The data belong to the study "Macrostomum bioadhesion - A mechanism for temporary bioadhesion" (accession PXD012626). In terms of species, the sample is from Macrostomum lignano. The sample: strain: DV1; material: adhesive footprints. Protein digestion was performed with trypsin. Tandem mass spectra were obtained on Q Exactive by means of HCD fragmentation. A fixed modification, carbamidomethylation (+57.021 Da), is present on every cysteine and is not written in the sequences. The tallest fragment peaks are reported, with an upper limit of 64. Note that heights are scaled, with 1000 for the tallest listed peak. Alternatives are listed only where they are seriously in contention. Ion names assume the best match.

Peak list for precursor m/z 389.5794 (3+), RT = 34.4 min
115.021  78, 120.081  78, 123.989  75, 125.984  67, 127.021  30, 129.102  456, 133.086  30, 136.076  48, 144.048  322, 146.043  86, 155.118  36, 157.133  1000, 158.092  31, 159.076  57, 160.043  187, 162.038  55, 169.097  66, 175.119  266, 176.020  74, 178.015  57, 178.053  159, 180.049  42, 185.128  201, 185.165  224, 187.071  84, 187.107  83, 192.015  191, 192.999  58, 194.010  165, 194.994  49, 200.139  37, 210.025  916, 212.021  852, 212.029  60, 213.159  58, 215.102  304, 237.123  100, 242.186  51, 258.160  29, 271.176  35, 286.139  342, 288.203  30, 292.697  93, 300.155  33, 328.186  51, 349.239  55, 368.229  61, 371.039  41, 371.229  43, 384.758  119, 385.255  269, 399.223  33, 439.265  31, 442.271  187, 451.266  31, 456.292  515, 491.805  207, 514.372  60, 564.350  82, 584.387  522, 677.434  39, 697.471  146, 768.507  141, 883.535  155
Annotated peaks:
mz,ion
175.119,y1
288.203,y2
385.255,y3
456.292,y4
584.387,y5
292.697,y5++
697.471,y6
349.239,y6++
768.507,y7
384.758,y7++
883.535,y8
442.271,y8++
491.805,y9++
185.128,b2
399.223,b4
158.092,y1-NH3
271.176,y2-NH3
368.229,y3-NH3
439.265,y4-NH3
157.133,a2
371.229,a4
159.076,internal DA-CO
169.097,internal AP
185.165,internal LV-CO
187.071,internal DA
187.107,internal VD-CO
200.139,internal KA
213.159,internal LV
215.102,internal VD
242.186,internal LK
286.139,internal VDA
300.155,internal DAL
328.186,internal LVD
Assignment: ALVDALKAPLR
Match confidence: 99%
Could also be: none found
PTMs: none
Chemical formula: C53H95N15O14
Error: -1.6 ppm
Explained intensity: 55%
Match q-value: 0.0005
Measured neutral mass: 1165.716 Da
Order not fixed by the main ion series: A1-L2